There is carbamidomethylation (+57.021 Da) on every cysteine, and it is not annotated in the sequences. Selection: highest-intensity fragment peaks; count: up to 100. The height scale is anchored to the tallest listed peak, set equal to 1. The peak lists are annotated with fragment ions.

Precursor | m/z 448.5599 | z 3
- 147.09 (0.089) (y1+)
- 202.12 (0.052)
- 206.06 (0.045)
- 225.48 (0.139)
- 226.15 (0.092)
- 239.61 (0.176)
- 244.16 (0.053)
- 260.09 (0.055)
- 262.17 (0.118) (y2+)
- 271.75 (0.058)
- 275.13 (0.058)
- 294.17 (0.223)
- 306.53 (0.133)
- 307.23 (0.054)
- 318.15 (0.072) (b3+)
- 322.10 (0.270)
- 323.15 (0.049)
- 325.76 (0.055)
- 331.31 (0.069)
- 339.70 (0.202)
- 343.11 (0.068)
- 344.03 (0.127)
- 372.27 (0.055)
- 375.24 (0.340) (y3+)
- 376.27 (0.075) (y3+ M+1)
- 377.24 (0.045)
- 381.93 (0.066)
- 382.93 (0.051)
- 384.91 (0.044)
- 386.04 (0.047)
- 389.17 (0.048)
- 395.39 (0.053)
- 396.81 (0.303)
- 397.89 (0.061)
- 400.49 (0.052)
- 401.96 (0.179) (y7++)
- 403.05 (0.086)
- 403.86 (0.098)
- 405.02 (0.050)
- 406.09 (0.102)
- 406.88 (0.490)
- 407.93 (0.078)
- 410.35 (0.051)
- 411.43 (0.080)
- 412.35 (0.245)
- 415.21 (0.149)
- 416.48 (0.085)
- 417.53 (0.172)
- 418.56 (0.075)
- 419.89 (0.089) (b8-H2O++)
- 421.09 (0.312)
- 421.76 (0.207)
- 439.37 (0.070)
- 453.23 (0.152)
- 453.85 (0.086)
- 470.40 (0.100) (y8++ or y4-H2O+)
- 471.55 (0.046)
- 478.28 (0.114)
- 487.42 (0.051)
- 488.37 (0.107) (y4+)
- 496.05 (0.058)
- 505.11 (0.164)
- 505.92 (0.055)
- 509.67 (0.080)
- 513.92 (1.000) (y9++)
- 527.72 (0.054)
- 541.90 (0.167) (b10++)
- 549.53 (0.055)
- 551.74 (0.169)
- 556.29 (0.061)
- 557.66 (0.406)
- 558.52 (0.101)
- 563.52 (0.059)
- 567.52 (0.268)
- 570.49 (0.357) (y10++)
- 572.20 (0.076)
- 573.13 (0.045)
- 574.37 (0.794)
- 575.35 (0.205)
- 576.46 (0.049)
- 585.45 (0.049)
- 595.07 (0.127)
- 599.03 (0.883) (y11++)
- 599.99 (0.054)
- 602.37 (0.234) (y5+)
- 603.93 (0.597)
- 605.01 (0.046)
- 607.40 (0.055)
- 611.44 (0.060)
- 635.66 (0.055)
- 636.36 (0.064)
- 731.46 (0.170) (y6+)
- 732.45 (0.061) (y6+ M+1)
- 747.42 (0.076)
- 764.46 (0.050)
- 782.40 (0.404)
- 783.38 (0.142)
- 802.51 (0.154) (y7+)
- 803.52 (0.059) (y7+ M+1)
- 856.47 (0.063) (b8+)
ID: M(+15.99)GLSHAENLLDK
ID confidence: 0.70
Other possibilities: M(+15.99)GISHAENLLDK (0.30)
Mass alone cannot separate the I and L versions.

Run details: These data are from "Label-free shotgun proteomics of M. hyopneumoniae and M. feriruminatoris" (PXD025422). The study's record names Mesomycoplasma hyopneumoniae 232 and Mycoplasma feriruminatoris. Experimental condition: strain: 232; material: cells; medium: Hayflick medium without glucose with 0.5% sodium pyruvate; time: 48 h growth. enzyme=trypsin. Acquisition details: instrument LTQ Orbitrap Velos, fragmentation CID. The fragment scans are low resolution (about ±0.5 m/z).